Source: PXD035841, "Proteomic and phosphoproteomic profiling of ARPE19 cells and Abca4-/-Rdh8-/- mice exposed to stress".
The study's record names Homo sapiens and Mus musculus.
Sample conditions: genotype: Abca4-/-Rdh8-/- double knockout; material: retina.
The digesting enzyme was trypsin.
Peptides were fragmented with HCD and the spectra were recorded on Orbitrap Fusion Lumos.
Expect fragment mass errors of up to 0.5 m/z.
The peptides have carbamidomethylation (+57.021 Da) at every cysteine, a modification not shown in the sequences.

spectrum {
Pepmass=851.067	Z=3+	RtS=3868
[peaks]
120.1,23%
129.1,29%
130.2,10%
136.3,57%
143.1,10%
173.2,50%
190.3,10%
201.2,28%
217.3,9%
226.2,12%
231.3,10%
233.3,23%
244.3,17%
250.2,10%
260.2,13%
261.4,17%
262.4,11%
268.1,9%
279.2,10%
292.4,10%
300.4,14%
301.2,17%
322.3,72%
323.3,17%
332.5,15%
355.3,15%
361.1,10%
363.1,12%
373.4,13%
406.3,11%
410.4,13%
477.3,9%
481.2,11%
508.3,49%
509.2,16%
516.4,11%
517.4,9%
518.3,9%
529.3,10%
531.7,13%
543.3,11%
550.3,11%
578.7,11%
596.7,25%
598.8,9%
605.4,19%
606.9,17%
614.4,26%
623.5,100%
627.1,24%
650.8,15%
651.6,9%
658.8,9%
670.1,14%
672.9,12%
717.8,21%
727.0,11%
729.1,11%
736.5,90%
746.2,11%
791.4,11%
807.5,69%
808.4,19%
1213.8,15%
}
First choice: KPALGFYDTSEENYQALDADFR via the M+1 peak
Estimated confidence: more likely than not, 80%
Other contenders: KPALGFYDTSEENYQ[Deamidated]ALDADFR (less likely, 5%)
Observed mass: 2550.179 Da (M+1 peak)
Peaks accounted for for the leading candidate:
120.1	imm(F)
136.3	imm(Y)
226.2	b2
279.2	b3-H2O
322.3	y2
410.4	b4
508.3	y4
509.2	y4 isotope
605.4	b11^2 or y5-H2O
606.9	y10^2
614.4	b6
623.5	y5
670.1	b12^2
727.0	b13^2 or y12-H2O^2
736.5	y6
807.5	y7